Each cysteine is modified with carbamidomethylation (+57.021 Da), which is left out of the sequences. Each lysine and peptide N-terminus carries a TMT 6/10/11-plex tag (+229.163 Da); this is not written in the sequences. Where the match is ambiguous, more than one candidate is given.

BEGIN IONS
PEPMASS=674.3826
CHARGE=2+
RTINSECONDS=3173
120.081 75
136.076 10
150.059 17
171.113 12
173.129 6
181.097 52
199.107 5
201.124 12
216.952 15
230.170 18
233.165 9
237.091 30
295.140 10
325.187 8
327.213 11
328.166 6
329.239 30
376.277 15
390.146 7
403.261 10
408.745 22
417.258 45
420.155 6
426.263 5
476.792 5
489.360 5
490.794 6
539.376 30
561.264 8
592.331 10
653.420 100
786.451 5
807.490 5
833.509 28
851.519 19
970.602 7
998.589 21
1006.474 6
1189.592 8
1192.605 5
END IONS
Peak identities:
y1 +M 150.059
y2 +S 237.091
b1 +V 329.239
b3 +PI 539.376
b4 +N 653.420
b6 +PT 851.519
b7 +F 998.589
b6-H2O 833.509
PT-CO internal 171.113
IS-CO internal 173.129
PT-H2O internal 181.097
PT internal 199.107
IS internal 201.124
PIN internal 325.187
imm(F) 120.081
cleaved tag 230.170
Interpretation: VPINPTFISM (secure, 99%)
PTMs: only the fixed ones | Molecular formula: C60[13C]4H103N12[15N]O16S | Calculated mass: 1346.7471 Da | Precursor mass error: +2.6 ppm | Bonds covered: 7 of 9 | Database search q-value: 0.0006 | From protein: WASH complex subunit 5 (Washc5, A0A8I6AFP0) | Protein's organism: Rattus norvegicus | Neutral mass: 1346.751 Da | Specificity: one end was not made by the enzyme | Order taken from the database: P2-I3, P5-T6

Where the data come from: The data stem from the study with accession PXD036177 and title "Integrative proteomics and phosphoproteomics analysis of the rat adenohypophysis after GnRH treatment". The biological material was derived from Rattus norvegicus. Sample details: material: adenohypophysis; multiplexed conditions: negative control and GnRH (gonadorelin) treated. Digestion protease: trypsin. Acquisition details: instrument Q Exactive HF, fragmentation HCD.